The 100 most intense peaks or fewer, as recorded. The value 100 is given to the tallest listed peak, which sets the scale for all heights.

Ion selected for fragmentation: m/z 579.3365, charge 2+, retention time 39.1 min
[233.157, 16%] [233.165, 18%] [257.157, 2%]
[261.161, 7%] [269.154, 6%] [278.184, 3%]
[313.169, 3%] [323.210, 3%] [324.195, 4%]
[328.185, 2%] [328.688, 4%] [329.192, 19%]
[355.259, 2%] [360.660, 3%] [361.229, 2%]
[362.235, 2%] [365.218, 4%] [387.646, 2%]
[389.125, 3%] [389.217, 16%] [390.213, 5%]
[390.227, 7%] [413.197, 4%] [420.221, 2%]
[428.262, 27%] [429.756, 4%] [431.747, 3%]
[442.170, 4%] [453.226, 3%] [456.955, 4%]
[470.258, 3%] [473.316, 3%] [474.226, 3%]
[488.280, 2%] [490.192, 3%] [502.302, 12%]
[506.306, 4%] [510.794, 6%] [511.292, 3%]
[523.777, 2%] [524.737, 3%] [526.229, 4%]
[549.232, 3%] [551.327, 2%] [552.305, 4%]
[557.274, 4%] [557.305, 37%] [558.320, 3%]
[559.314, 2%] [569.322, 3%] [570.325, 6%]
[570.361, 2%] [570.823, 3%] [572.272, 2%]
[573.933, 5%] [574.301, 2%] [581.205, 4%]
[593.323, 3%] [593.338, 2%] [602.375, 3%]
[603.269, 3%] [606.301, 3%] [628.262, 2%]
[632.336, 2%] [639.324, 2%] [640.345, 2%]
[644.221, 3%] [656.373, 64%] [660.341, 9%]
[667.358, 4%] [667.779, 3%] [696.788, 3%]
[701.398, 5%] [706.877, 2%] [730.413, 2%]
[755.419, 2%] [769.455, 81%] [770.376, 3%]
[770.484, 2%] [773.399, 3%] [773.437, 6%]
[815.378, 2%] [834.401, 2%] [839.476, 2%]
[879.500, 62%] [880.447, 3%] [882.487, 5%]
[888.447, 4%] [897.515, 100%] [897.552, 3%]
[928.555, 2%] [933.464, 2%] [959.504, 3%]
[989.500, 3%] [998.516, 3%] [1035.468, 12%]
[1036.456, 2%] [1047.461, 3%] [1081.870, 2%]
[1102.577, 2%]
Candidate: FIQIVEVGPR
Confidence in the match: near certain
PTMs: none
Calculated monoisotopic mass: 1156.6604 Da
Precursor error: -1.7 ppm
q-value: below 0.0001
Protein: Hydroxymethylglutaryl-CoA lyase (CCNA_00500, A0A0H3C5J6)
Protein positions: 4-13
Organism: Caulobacter vibrioides
Observed mass: 1156.658 Da
Peak labels:
| m/z | ion |
|---|---|
| 329.192 | y3 |
| 428.262 | y4 |
| 557.305 | y5 |
| 656.373 | y6 |
| 328.688 | y6++ |
| 769.455 | y7 |
| 897.515 | y8 |
| 261.161 | b2 |
| 389.217 | b3 |
| 502.302 | b4 |
| 730.413 | b6 |
| 879.500 | y8-H2O |
| 233.165 | a2 |
| 328.185 | VEV internal |
| 470.258 | QIVE internal |

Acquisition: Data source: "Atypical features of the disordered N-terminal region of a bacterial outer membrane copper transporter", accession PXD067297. The sample was sourced from Caulobacter vibrioides NA1000. Caulobacter vibrioides strains with mutated or truncated PcoB (outer membrane copper transporter) and PcoA were compared by proteomics of periplasmic/outer membrane fractions. The study asks how the PcoB N-terminal domain affects PcoA and PcoB abundance and stability. Experimental condition: strain: NA1000; medium: PYE. Proteins were proteolysed with trypsin. Data were collected on timsTOF Pro.